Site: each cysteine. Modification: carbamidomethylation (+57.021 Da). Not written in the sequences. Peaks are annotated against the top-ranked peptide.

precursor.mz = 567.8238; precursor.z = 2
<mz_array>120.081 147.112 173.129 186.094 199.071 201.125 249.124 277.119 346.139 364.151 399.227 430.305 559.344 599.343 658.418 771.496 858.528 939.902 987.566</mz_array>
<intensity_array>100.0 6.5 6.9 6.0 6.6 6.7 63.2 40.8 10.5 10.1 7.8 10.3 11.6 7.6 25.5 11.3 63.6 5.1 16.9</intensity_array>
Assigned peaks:
- y_1, 147.112
- y_4, 430.305
- y_5, 559.344
- y_6, 658.418
- y_7, 771.496
- y_8, 858.528
- y_9, 987.566
- b_2, 277.119
- b_3, 364.151
- b_3-H2O, 346.139
- a_2, 249.124
- internal SI-CO, 173.129
- internal SI, 201.125
- imm(F), 120.081
Sequences that fit:
1. FESIVEGLIK [very strong, 99%]
Monoisotopic mass: 1133.6332 Da
Intensity explained: 92%
Bonds covered: 7 of 9
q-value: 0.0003
Protein: HSP70-2 (RvY_04263-1, A0A1D1UUL7)
Observed mass: 1133.633 Da
Residues whose order the peaks leave open: G7-I9

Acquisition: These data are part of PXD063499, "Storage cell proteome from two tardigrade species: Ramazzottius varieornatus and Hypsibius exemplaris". Species in the dataset: Ramazzottius varieornatus and Hypsibius exemplaris. Recorded for this sample: material: storage cells; treatment: starved 48 h. The digesting enzyme was trypsin. MS/MS on Orbitrap Exploris 480, fragmentation by HCD.